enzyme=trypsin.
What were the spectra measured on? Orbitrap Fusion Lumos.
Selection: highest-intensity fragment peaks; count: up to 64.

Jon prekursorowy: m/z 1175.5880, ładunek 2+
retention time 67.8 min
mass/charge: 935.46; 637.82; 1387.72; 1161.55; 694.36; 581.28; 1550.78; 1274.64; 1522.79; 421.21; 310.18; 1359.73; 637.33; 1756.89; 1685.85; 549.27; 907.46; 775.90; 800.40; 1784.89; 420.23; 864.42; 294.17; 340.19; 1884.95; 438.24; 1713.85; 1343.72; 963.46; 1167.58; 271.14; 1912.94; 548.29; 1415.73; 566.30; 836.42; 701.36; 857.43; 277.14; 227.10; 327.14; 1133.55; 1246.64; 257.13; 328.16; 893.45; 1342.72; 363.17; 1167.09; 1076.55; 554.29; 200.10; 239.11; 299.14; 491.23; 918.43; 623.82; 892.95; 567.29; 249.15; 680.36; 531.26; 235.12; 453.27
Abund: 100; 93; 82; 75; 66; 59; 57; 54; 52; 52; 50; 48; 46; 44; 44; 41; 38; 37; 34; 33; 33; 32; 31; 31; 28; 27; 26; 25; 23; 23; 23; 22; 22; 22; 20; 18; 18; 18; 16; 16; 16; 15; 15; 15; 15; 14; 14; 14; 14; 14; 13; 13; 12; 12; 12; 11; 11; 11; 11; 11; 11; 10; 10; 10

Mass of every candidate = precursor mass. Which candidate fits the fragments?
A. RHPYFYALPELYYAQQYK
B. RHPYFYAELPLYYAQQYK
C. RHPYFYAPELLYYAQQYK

It is C, RHPYFYAPELLYYAQQYK. b and y ions that find a matching peak: 24 for A, 24 for B and 26 for C.

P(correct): 99%
Assigned peaks: 310.18 is y2, 438.24 is y3, 566.30 is y4, 637.33 is y5, 800.40 is y6, 963.46 is y7, 1076.55 is y8, 1415.73 is y11, 294.17 is b2, 554.29 is b4, 701.36 is b5, 864.42 is b6, 935.46 is b7, 1161.55 is b9, 581.28 is b9(2+), 1274.64 is b10, 637.82 is b10(2+), 1387.72 is b11, 694.36 is b11(2+), 1550.78 is b12, 775.90 is b12(2+), 1713.85 is b13, 857.43 is b13(2+), 1784.89 is b14, 892.95 is b14(2+), 1912.94 is b15, 420.23 is y3-H2O, 421.21 is y3-NH3, 548.29 is y4-H2O, 549.27 is y4-NH3, 277.14 is b2-NH3, 918.43 is b7-NH3, 836.42 is a6, 907.46 is a7, 1133.55 is a9, 1246.64 is a10, 1359.73 is a11, 1522.79 is a12, 1685.85 is a13, 1756.89 is a14, 1884.95 is a15, 1167.09 is p-NH3(2+), 200.10 is internal AQ, 227.10 is internal PE, 257.13 is internal QQ, 299.14 is internal YY-CO, 327.14 is internal YY, 328.16 is internal AQQ, 340.19 is internal PEL, 363.17 is internal YAQ, 453.27 is internal PELL, 491.23 is internal YAQQ, 893.45 is b14(2+)+i, 1167.58 is p-NH3(2+)+i